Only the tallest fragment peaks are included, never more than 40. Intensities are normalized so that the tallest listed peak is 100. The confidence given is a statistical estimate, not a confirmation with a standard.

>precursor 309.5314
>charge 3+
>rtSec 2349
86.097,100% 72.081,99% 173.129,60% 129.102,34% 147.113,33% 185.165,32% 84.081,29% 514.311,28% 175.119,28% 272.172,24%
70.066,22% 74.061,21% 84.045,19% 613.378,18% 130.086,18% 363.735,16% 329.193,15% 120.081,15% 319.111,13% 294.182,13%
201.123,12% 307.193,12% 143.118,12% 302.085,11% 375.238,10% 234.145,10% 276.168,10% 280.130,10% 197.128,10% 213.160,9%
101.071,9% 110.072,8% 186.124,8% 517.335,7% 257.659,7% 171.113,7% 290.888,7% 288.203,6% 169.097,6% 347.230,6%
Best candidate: TVIVK(cam)GPR (0.90)
Error: +1.6 ppm
Backbone bonds with an ion: 6 of 7
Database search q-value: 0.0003
Order not shown by the fragments: T1-V2
What each peak is:
175.12: y1
272.17: y2
329.19: y3
514.31: y4
257.66: y4 2+
613.38: y5
307.19: y5 2+
363.74: y6 2+
201.12: b2
74.06: a1
173.13: a2
185.17: int(VI-CO)
213.16: int(VI)
70.07: imm. P
72.08: imm. V
86.10: imm. L/I

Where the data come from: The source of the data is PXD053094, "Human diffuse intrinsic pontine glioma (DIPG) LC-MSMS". The sample analysed here came from Homo sapiens. The protease here was trypsin. MS/MS on Q Exactive HF, fragmentation by HCD.